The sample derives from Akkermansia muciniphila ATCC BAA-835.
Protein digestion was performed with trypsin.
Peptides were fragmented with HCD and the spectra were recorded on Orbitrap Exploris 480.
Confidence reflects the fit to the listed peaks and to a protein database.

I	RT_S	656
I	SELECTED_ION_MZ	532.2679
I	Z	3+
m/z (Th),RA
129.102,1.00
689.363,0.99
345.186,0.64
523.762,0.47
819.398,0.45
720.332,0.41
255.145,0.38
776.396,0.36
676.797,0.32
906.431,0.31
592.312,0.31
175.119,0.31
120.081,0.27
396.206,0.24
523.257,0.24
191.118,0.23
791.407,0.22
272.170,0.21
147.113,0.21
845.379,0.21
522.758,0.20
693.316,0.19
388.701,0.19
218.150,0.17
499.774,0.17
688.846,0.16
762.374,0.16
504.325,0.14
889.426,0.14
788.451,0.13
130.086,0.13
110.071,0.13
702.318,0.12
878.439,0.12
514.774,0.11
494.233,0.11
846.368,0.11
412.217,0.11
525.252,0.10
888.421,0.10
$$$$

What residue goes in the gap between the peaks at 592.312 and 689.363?
The peaks are 97.051 apart, matching proline (P) with residue mass 97.053.

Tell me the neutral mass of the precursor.
The neutral mass is 1593.782 Da, from (m/z − 1.00728) × 3.

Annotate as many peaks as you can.
immonium F: 120.081
y(1)-H2O: 129.102
y(1)-NH3: 130.086
y(1): 147.113
a(2): 191.118
y(6)^2+: 345.186
y(7)^2+: 388.701
internal PGEK: 412.217
y(5): 592.312
y(12)^2+: 688.846
y(6): 689.363
b(6)-H2O: 702.318
b(6): 720.332
y(13)^2+: 762.374
y(7): 776.396
a(7): 791.407
b(7): 819.398
a(8): 878.439
b(8)-H2O: 888.421
b(8): 906.431

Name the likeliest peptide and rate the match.
AFERESVSPGEKMK 99%

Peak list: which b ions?
b6, b7 and b8.

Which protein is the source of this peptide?
Protein serine/threonine phosphatase (Amuc_0616, B2UPH6), residues 69 to 82.

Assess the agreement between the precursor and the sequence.
A theoretical m/z of 532.2680 puts the error at -0.1 ppm.